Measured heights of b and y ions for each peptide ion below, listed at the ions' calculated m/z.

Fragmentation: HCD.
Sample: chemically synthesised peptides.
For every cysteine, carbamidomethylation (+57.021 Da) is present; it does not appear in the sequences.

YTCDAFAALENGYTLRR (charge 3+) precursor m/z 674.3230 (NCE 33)
175.119: 0.22 [y1]
265.118: 0.17 [b2]
383.222: 0.01 [y6 2+]
440.243: 0.11 [y7 2+]
504.765: 0.03 [y8 2+]
540.176: 0.02 [b4]
561.307: 0.09 [y9 2+]
596.825: 0.21 [y10 2+]
632.344: 0.48 [y11 2+]
705.878: 0.56 [y12 2+]
741.397: 0.84 [y13 2+]
765.437: 0.02 [y6]
798.910: 0.60 [y14 2+]
878.925: 1.00 [y15 2+]
929.449: 0.38 [y16 2+]
1008.522: 0.03 [y8]
1121.606: 0.02 [y9]
1192.643: 0.02 [y10]
1263.680: 0.02 [y11]

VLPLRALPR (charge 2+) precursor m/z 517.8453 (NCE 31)
175.119: 0.95 [y1]
213.160: 0.26 [b2]
272.172: 0.16 [y2]
411.769: 1.00 [y7 2+]
456.293: 0.18 [y4]
468.311: 0.21 [y8 2+]
579.398: 0.08 [b5]
763.519: 0.36 [b7]
822.531: 0.33 [y7]
860.572: 0.08 [b8]

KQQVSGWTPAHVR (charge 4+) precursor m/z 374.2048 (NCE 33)
175.119: 0.67 [y1]
193.113: 0.03 [b3 2+]
206.127: 0.08 [y3 2+]
241.645: 0.05 [y4 2+]
257.161: 0.16 [b2]
274.187: 0.18 [y2]
286.164: 0.04 [b5 2+]
290.172: 0.53 [y5 2+]
340.696: 0.23 [y6 2+]
385.219: 0.46 [b3]
411.246: 0.23 [y3]
413.219: 0.03 [y11 3+]
433.735: 0.01 [y7 2+]
462.246: 0.02 [y8 2+]
482.283: 0.29 [y4]
484.288: 0.13 [b4]
579.336: 1.00 [y5]
619.325: 0.03 [y11 2+]
628.341: 0.01 [b6]
680.384: 0.24 [y6]
866.463: 0.01 [y7]

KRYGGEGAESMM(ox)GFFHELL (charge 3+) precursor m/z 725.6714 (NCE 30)
132.102: 0.75 [y1]
245.186: 0.43 [y2]
346.180: 0.09 [b6 2+]
374.690: 0.12 [b7 2+]
410.209: 0.39 [b8 2+]
474.730: 0.97 [b9 2+]
505.244: 0.16 [y8 2+]
511.287: 0.49 [y4]
518.246: 1.00 [b10 2+]
570.764: 0.13 [y9 2+]
583.767: 0.43 [b11 2+]
657.284: 0.29 [b12 2+]
658.356: 0.23 [y5]
685.795: 0.16 [b13 2+]
691.352: 0.32 [b6]
748.374: 0.29 [b7]
759.329: 0.13 [b14 2+]
819.411: 0.64 [b8]
832.863: 0.23 [b15 2+]
862.446: 0.69 [y7]
901.393: 0.28 [b16 2+]
948.453: 0.76 [b9]
965.914: 0.28 [b17 2+]
1009.481: 0.57 [y8]
1035.485: 0.36 [b10]
1140.522: 0.17 [y9]
1166.526: 0.19 [b11]
1227.554: 0.19 [y10]

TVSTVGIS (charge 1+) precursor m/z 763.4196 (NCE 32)
201.123: 1.00 [b2]
219.134: 0.09 [y2]
276.155: 0.09 [y3]
288.155: 0.26 [b3]
375.224: 0.12 [y4]
389.203: 0.26 [b4]
476.271: 0.02 [y5]
488.271: 0.07 [b5]
545.293: 0.19 [b6]
563.304: 0.04 [y6]
658.377: 0.06 [b7]

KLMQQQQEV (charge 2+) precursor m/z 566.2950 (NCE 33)
118.086: 0.89 [y1]
242.186: 0.40 [b2]
247.129: 0.15 [y2]
315.176: 0.38 [b5 2+]
373.227: 0.98 [b3]
375.187: 0.09 [y3]
379.205: 0.53 [b6 2+]
443.234: 0.23 [b7 2+]
501.285: 0.47 [b4]
507.755: 0.15 [b8 2+]
629.344: 0.83 [b5]
757.403: 1.00 [b6]
885.461: 0.77 [b7]
1014.504: 0.34 [b8]

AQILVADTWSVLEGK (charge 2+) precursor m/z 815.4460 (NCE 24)
147.113: 0.02 [y1]
200.103: 1.00 [b2]
204.134: 0.17 [y2]
313.187: 0.93 [b3]
333.177: 0.12 [y3]
426.271: 0.50 [b4]
446.261: 0.17 [y4]
525.340: 0.32 [b5]
545.329: 0.05 [y5]
596.377: 0.11 [b6]
602.814: 0.02 [y11 2+]
632.361: 0.14 [y6]
659.356: 0.02 [y12 2+]
711.404: 0.03 [b7]
715.898: 0.07 [y13 2+]
812.451: 0.04 [b8]
818.441: 0.10 [y7]
919.488: 0.12 [y8]
998.531: 0.02 [b9]
1034.515: 0.37 [y9]
1085.563: 0.01 [b10]
1105.552: 0.99 [y10]
1204.621: 0.68 [y11]
1297.715: 0.01 [b12]
1317.705: 0.49 [y12]
1430.789: 0.24 [y13]

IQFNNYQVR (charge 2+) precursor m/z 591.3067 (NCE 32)
175.119: 0.09 [y1]
242.150: 0.28 [b2]
274.187: 0.06 [y2]
389.218: 0.02 [b3]
402.246: 0.07 [y3]
565.309: 0.09 [y4]
679.352: 0.11 [y5]
793.395: 0.26 [y6]
940.464: 1.00 [y7]
1068.522: 0.07 [y8]

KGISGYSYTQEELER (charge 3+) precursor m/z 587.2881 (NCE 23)
175.119: 0.12 [y1]
299.208: 0.04 [b3]
304.162: 0.16 [y2]
338.169: 0.04 [y5 2+]
347.182: 0.03 [b7 2+]
386.240: 0.02 [b4]
402.198: 0.15 [y6 2+]
417.246: 0.24 [y3]
428.714: 0.03 [b8 2+]
443.261: 0.02 [b5]
452.722: 0.30 [y7 2+]
479.237: 0.31 [b9 2+]
534.254: 0.20 [y8 2+]
543.267: 0.06 [b10 2+]
546.288: 0.51 [y4]
577.770: 0.03 [y9 2+]
606.325: 0.17 [b6]
607.788: 0.14 [b11 2+]
672.309: 0.05 [b12 2+]
675.331: 1.00 [y5]
693.357: 0.44 [b7]
728.851: 0.01 [b13 2+]
803.389: 0.52 [y6]
856.420: 0.63 [b8]
904.437: 0.24 [y7]
957.468: 0.22 [b9]
1067.500: 0.03 [y8]
1085.526: 0.09 [b10]
1214.569: 0.01 [b11]
1343.611: 0.02 [b12]